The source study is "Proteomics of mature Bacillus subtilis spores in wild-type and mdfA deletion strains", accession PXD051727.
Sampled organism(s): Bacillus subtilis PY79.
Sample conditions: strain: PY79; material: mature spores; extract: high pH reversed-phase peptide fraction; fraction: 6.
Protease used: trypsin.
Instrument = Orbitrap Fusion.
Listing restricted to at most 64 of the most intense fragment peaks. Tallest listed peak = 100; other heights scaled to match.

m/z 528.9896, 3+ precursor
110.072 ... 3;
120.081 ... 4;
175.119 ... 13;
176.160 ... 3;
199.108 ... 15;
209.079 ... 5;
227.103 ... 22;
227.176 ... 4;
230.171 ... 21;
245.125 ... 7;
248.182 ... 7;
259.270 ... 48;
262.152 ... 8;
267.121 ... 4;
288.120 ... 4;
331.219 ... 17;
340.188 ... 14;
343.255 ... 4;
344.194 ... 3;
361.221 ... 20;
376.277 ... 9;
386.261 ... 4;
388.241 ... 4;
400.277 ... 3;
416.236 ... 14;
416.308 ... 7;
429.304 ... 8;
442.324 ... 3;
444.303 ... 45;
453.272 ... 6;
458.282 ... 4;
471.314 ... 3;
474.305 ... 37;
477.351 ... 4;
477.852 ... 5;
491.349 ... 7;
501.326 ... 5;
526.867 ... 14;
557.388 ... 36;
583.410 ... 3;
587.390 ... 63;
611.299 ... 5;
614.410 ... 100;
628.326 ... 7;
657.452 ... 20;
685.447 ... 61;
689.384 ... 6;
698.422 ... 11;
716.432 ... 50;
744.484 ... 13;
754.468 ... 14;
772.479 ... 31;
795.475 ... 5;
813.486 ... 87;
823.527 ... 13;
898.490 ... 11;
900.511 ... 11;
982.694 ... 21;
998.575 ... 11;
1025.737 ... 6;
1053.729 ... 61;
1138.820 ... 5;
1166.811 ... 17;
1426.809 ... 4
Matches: {"[+229.1629]-TLLGASPELLVSR": "very high"}
Modified residues: a TMT 6/10/11-plex tag on the N-terminus | Calculated mass: 1583.9449 Da | Precursor error: +1.3 ppm | Bond coverage: 12 of 12 | Protein: Isochorismate synthase DhbC (dhbC, P45744) | Location: 194-206 | Taxon: Bacillus subtilis | Precursor neutral mass: 1583.947 Da
Labelled peaks:
y1: 175.12
PE-CO internal: 199.11
PE internal: 227.10
LL internal: 227.18
whole tag: 230.17
y2-NH3: 245.13
y2: 262.15
b1: 331.22
PEL internal: 340.19
y3-NH3: 344.19
y3: 361.22
a2: 416.31
b2: 444.30
PELL internal: 453.27
y4: 474.31
b3: 557.39
y5: 587.39
b4: 614.41
a5: 657.45
b5: 685.45
y6-H2O: 698.42
y6: 716.43
a6: 744.48
b6-H2O: 754.47
b6: 772.48
y7-H2O: 795.48
y7: 813.49
y8: 900.51
b8: 998.58